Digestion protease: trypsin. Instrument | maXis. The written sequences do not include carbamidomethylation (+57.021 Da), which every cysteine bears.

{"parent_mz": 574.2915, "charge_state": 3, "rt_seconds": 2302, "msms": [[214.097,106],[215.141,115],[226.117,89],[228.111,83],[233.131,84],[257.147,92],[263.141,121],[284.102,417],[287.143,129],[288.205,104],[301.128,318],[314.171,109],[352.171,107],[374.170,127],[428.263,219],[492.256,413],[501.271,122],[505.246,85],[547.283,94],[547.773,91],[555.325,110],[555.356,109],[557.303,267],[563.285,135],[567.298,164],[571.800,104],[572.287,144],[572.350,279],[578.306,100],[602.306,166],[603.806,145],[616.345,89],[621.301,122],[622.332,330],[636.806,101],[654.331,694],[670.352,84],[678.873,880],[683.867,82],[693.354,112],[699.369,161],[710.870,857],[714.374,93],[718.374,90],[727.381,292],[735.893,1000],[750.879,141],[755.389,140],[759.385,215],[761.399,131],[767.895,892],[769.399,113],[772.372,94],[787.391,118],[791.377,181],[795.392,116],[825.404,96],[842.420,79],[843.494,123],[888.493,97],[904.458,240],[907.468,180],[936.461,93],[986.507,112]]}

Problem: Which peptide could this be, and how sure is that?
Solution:
1. WNITRPQGFEAVM[+15.9949]R [0.99]

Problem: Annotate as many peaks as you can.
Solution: y4 at 492.26; y5 at 621.30; y7 at 825.40; y10++ at 603.81; y11++ at 654.33; y12++ at 710.87; y13++ at 767.90; b2 at 301.13; y4-CH4SO at 428.26; y5-CH4SO at 557.30; y7-CH4SO at 761.40; y9-CH4SO at 986.51; y11-CH4SO++ at 622.33; y12-CH4SO++ at 678.87; y13-CH4SO++ at 735.89; y13-NH3++ at 759.39; b2-NH3 at 284.10; b8-NH3 at 936.46

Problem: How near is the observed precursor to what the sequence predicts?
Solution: Calculated m/z: 574.2911; error: +0.7 ppm.

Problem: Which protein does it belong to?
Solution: Protein transport protein SEC24 B (SEC24B, Q9M291), residues 743 to 756 (other genes whose proteins hold it: 9).

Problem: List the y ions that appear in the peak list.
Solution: y4, y5, y7, y10, y11, y12 and y13.

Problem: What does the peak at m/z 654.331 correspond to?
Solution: m/z 654.331 is identified as y11++, representing the last 11 residues (TRPQGFEAVMR), charge 2+.